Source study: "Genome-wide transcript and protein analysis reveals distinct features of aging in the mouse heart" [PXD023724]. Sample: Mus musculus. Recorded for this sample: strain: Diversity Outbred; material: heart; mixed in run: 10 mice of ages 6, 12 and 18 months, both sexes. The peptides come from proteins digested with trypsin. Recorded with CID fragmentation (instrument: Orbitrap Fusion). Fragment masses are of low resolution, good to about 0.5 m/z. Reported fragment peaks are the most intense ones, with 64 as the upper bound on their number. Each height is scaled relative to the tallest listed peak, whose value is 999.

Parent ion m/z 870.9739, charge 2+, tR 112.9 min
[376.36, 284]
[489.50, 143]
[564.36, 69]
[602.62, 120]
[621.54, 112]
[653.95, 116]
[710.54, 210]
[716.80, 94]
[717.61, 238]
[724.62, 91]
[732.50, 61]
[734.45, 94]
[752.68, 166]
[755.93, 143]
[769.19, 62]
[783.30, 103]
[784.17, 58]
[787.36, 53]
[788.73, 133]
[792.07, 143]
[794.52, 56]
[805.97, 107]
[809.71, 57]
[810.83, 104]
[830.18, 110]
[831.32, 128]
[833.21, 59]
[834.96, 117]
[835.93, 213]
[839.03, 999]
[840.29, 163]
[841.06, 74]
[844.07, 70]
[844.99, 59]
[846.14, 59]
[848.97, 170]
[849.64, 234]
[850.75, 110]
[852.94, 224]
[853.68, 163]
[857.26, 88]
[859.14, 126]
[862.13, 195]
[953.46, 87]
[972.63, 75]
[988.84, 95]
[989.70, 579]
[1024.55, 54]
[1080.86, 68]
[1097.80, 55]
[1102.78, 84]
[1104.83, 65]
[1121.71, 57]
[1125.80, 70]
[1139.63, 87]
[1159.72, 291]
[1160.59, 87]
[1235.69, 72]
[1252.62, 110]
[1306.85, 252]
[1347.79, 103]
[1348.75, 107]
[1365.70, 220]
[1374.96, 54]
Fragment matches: 376.36 y1, 489.50 y2, 602.62 y3, 717.61 y4, 788.73 y5, 989.70 y7, 1102.78 y8, 1159.72 y9, 1306.85 y10, 653.95 y10^2, 710.54 y11^2, 792.07 y12^2, 953.46 b9, 1024.55 b10, 1139.63 b11, 1252.62 b12, 1365.70 b13, 972.63 y7-NH3, 564.36 b5-H2O, 734.45 b7-H2O, 1121.71 b11-H2O, 1235.69 b12-NH3, 1347.79 b13-H2O, 1348.75 b13-NH3, 862.13 parent-H2O^2, 1160.59 y9 iso1
Sequence: SAYLM(+15.99)GLNSADLLK(+229.16) - 99%
Modified residues: oxidation on M5 and a TMT 6/10/11-plex tag on K14
Explained intensity: 45%
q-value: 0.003
Observed mass: 1739.933 Da